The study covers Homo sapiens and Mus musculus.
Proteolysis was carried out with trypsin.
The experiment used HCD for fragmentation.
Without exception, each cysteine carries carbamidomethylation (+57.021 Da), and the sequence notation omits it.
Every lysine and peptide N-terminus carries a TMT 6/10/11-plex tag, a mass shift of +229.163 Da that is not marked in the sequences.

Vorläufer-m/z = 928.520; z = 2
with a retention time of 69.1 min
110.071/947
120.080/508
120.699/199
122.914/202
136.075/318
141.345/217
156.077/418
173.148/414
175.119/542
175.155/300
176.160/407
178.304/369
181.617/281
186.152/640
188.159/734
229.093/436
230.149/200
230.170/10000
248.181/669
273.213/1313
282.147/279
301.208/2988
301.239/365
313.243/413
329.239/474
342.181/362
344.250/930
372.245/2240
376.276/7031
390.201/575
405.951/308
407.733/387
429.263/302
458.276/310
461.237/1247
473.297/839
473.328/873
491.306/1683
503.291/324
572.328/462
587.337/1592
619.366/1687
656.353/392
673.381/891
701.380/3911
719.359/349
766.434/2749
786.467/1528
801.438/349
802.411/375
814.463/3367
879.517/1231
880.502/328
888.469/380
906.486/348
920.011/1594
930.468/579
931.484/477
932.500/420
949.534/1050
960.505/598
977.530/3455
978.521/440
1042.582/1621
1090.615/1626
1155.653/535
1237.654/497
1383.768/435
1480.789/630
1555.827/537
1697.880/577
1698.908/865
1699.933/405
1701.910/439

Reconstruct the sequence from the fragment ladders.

From precursor m/z 928.520 and charge 2+, the neutral mass comes to 1855.025 Da.

For the y series, read from the C-terminus and start from water plus a proton (19.018):
y1 376.276: +357.258 = K(+229.16)
y2 491.306: +115.030 = D
y3 619.366: +128.060 = Q
y4 766.434: +147.068 = F
y5 879.517: +113.083 = L/I
y6 1042.582: +163.065 = Y
y7 1155.653: +113.071 = L/I
y ion 1555.827: +400.174 = a gap of unknown composition
Gap from the last y ion to MH+: 300.21 = A with the terminal +229.16

b ions read from the N-terminal end; the starting point is a proton (1.007):
b1 301.208: +300.201 = A with the terminal +229.16
b2 372.245: +71.037 = A
b3 473.297: +101.052 = T
b4 587.337: +114.040 = N
b5 701.380: +114.043 = N
b6 814.463: +113.083 = L/I
b7 977.530: +163.067 = Y
b8 1090.615: +113.085 = L/I

Assigned peptide AATNNLYIFQDK, theoretical mass 1855.025 Da. The masses do not tell L from I, so that choice is not read from the ladders.

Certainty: 99%
Assigned peaks: [(376.276, "y1"), (491.306, "y2"), (619.366, "y3"), (766.434, "y4"), (879.517, "y5"), (1042.582, "y6"), (1155.653, "y7"), (1383.768, "y9"), (1555.827, "y11"), (301.208, "b1"), (372.245, "b2"), (473.297, "b3"), (587.337, "b4"), (701.380, "b5"), (814.463, "b6"), (977.530, "b7"), (1090.615, "b8"), (1480.789, "b11"), (960.505, "b7-NH3"), (273.213, "a1"), (344.250, "a2"), (673.381, "a5"), (786.467, "a6"), (949.534, "a7"), (920.011, "precursor-NH3^2"), (229.093, "internal-NN"), (342.181, "internal-NNL"), (120.080, "imm(F)"), (136.075, "imm(Y)"), (230.170, "intact tag")]